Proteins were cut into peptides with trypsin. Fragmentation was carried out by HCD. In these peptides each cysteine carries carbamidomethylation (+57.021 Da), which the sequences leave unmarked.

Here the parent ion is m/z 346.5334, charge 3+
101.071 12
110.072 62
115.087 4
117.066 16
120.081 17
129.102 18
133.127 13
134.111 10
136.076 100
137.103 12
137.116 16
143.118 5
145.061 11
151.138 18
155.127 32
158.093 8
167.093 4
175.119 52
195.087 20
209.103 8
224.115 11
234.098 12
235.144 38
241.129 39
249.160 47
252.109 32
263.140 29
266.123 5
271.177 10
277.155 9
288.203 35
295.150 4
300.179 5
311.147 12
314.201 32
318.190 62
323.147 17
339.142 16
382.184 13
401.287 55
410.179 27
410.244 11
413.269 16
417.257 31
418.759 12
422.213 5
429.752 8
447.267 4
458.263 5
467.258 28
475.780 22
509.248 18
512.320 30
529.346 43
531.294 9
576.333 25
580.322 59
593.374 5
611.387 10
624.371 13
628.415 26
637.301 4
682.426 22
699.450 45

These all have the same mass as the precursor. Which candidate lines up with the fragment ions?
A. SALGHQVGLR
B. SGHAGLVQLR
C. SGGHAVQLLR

SGGHAVQLLR, choice C. Tally of matched b and y ions: 3 for A, 7 for B and 14 for C.

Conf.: secure, 99%
Peak assignments:
Imm-Q	101.071
Imm-H	110.072
a2	117.066
b2	145.061
y1-NH3	158.093
internal-GH-CO	167.093
y1	175.119
internal-GH	195.087
internal-HA	209.103
internal-GGH	252.109
internal-GHA	266.123
y2-NH3	271.177
y2	288.203
a4	311.147
internal-GGHA	323.147
b4	339.142
a5	382.184
y3	401.287
b5	410.179
y7-NH3^2+	410.244
y7^2+	418.759
y8^2+	447.267
y9^2+	475.780
b6	509.248
y4-NH3	512.320
y4	529.346
y5-NH3	611.387
y5	628.415
b7	637.301
y6-NH3	682.426
y6	699.450